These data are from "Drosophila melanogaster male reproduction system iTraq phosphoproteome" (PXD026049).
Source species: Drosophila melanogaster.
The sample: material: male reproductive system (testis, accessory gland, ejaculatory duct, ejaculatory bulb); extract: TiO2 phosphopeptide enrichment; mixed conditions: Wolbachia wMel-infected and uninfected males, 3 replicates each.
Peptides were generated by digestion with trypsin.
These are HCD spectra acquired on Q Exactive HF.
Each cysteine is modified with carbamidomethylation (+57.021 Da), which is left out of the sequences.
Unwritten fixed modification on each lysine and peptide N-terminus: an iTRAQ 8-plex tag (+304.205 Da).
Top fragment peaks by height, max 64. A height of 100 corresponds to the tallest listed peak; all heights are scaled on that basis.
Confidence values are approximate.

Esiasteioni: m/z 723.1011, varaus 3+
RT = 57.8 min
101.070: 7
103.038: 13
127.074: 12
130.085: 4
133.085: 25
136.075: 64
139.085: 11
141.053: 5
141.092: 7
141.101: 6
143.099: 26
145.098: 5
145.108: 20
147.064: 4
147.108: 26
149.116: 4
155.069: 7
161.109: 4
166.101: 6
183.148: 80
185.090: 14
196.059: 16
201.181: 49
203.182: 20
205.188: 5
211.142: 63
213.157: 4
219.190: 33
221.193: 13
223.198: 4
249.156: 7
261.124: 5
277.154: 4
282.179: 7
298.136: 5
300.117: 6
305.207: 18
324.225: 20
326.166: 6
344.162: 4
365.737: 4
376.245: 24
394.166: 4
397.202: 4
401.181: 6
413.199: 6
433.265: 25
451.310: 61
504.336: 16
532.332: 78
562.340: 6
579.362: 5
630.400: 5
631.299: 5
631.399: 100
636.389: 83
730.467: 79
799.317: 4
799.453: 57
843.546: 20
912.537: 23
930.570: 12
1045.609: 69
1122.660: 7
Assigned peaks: 101.070 imm(Q), 136.075 imm(Y), 183.148 int(PL-CO), 211.142 int(PL), 213.157 int(VL), 300.117 int(SDP), 305.207 whole tag, 324.225 int(PLL), 326.166 int(DPL), 376.245 b1, 413.199 int(LSDP), 433.265 b2, 451.310 y1, 504.336 a3, 532.332 b3, 562.340 y2-NH3, 579.362 y2, 631.399 b4, 636.389 y3, 730.467 b5, 799.453 y4, 843.546 b6, 912.537 y5, 930.570 b7, 1045.609 b8, 1122.660 y7
Call: AGVVVLSDPLLYGQK, high, 99%
Modifications: only the fixed ones
Precursor error: -2.7 ppm
Explained intensity: 70%
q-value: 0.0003
From protein: Cytosol aminopeptidase (S-Lap7, Q500X4)
Measured neutral mass: 2166.281 Da
Order taken from the database: P9-L10